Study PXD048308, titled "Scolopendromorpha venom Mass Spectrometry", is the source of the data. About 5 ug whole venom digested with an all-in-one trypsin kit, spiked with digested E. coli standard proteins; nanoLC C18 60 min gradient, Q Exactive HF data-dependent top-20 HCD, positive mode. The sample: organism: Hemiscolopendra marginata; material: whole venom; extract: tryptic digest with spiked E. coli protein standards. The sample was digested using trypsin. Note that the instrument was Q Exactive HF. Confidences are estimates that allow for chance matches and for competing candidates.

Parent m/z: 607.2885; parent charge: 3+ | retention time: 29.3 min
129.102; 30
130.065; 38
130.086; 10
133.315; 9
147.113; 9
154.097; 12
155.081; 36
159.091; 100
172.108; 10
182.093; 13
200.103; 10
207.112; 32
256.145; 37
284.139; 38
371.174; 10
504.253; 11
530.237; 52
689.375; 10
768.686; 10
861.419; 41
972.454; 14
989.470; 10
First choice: QASFNPWQGDGKGNWK - probable
Intensity explained: 73%
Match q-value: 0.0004
Source protein: Scol-DUF3472 (A0A646QFL5)
Neutral mass: 1818.844 Da
Peak assignments:
129.102: y1-H2O
130.086: y1-NH3
147.113: y1
159.091: imm(W)
172.108: a2
182.093: b2-H2O
200.103: b2
256.145: PW-CO internal
284.139: PW internal
504.253: y4
530.237: b5-H2O
689.375: y6
861.419: y8
972.454: y9-NH3
989.470: y9